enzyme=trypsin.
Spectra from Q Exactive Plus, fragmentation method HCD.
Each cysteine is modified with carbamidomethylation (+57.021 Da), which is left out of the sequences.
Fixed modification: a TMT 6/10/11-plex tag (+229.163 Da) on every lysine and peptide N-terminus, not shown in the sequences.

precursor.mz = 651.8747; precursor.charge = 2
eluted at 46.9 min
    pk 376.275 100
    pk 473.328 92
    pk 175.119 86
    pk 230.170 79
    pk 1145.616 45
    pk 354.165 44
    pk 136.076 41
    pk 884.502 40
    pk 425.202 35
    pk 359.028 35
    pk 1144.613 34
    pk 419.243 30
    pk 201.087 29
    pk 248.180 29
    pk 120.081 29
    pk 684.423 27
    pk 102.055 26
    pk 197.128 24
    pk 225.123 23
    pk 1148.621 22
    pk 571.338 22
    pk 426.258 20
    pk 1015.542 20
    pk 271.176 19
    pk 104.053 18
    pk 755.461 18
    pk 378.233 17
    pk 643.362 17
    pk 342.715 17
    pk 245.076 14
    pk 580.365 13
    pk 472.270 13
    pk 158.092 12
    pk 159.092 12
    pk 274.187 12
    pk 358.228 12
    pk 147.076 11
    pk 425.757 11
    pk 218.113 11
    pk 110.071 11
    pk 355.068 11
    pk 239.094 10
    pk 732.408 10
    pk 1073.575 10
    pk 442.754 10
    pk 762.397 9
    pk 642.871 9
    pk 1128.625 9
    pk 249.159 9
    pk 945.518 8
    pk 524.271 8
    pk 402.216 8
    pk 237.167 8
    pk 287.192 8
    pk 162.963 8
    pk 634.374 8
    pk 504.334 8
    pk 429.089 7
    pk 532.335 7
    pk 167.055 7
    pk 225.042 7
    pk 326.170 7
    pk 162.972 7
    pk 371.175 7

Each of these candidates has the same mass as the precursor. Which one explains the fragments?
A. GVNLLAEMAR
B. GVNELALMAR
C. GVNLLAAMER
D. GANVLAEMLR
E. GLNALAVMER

D fits best. Matched b and y ion counts: 3 for A, 3 for B, 3 for C, 13 for D and 3 for E.

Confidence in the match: 99%
Interpreted peaks: {"175.12": "y1", "419.24": "y3", "732.41": "y6", "945.52": "y8", "287.19": "b1", "358.23": "b2", "472.27": "b3", "571.34": "b4", "684.42": "b5", "755.46": "b6", "884.50": "b7", "1015.54": "b8", "1128.63": "b9", "158.09": "y1-NH3", "271.18": "y2-NH3", "402.22": "y3-NH3", "642.87": "p-H2O^2", "643.36": "p-NH3^2", "102.06": "immonium E", "104.05": "immonium M", "230.17": "cleaved tag"}